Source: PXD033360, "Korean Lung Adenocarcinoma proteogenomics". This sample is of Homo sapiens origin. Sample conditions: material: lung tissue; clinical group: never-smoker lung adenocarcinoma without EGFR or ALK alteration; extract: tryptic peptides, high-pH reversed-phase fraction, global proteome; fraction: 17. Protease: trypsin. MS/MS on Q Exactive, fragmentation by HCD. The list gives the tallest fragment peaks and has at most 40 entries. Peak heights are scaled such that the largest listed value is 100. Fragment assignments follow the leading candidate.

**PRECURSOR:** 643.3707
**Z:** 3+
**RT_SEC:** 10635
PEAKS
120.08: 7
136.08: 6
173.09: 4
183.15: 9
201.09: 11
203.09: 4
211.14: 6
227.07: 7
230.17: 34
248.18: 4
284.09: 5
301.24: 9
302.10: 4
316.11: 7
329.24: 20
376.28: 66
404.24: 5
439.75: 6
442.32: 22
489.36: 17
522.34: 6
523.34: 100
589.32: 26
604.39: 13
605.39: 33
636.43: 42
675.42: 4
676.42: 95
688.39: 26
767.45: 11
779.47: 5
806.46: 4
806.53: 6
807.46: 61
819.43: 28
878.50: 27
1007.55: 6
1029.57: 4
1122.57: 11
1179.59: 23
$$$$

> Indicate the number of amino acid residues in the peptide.
Its length is 13 residues.

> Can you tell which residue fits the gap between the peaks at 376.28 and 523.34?
Gap: 147.06 | Match: phenylalanine (F) | Residue mass: 147.07

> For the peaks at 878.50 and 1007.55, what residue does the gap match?
The spacing of 129.05 matches glutamate (E), whose residue mass is 129.04.

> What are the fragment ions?
y1 +K(+229.16): 376.28
y2 +F: 523.34
y3 +L: 636.43
y5 +GL: 806.53
b1 +(+229.16)-V: 329.24
b2 +I: 442.32
b3 +Y: 605.39
b4 +A: 676.42
b5 +M: 807.46
b6 +A: 878.50
b7 +E: 1007.55
b8 +D: 1122.57
b9 +G: 1179.59
a1: 301.24
a5: 779.47
internal-AE-28: 173.09
internal-AE: 201.09
internal-AM: 203.09
internal-EDG-18: 284.09
internal-EDG: 302.10
internal-AED: 316.11
F immonium: 120.08
Y immonium: 136.08
tag ion: 230.17

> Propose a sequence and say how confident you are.
(+229.16)-VIYAMAEDGLLFK(+229.16)
Confidence in the match: very strong, 99%
Close rivals: none

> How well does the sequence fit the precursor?
Theoretical m/z = 643.3704, thus error = +0.4 ppm.

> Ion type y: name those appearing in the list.
y1, y2, y3 and y5.

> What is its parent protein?
High affinity cationic amino acid transporter 1 (SLC7A1, P30825), residues 361 to 373 (shared; other genes: 1).